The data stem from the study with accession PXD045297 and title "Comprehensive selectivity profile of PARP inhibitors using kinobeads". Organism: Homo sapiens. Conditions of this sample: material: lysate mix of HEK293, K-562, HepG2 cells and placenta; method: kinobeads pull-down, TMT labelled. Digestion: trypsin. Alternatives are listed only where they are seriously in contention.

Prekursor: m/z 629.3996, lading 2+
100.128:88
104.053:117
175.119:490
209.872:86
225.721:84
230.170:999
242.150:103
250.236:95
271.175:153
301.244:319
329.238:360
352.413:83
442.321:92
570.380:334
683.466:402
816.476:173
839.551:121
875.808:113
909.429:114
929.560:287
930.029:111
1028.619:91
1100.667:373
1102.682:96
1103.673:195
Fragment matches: 104.053 is imm. M, 175.119 is y1, 230.170 is whole tag, 242.150 is internal IQ, 271.175 is y2-NH3, 301.244 is a1, 329.238 is b1, 442.321 is b2, 570.380 is b3, 683.466 is b4, 816.476 is y7, 839.551 is b6, 929.560 is y8
Proposed peptides: {"[TMT6plex]-VIQLVGMLR": 0.50, "[TMT6plex]-VLQLVGMLR": 0.50}
These differ only by I and L, which have the same mass.